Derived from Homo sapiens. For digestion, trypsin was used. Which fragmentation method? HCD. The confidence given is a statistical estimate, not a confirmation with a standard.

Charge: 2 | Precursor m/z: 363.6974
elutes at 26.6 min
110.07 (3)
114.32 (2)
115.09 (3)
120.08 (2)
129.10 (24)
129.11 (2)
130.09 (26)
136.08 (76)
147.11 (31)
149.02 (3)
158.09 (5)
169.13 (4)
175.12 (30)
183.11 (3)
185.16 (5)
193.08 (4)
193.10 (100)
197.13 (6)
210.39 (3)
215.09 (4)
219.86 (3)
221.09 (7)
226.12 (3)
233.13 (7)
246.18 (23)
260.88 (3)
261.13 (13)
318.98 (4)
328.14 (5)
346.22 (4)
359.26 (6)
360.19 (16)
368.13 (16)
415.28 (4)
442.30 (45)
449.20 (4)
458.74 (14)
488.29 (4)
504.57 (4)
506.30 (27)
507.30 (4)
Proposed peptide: GYM[+15.9949]IVK
Reliability: 90%
Modifications: oxidation on M3
Theoretical neutral mass: 725.3782 Da
Mass error: +2.8 ppm
Share of listed intensity explained: 77%
Order not fixed by the main ion series: G1-Y2
Annotated peaks:
y1-H2O	129.10
y1-NH3	130.09
imm. Y	136.08
y1	147.11
a2	193.10
b2	221.09
M[+15.9949]I-CO internal	233.13
y2	246.18
M[+15.9949]I internal	261.13
y3	359.26
M[+15.9949]IV internal	360.19
b3	368.13
y4-CH4SO	442.30
y4-H2O	488.29
y4	506.30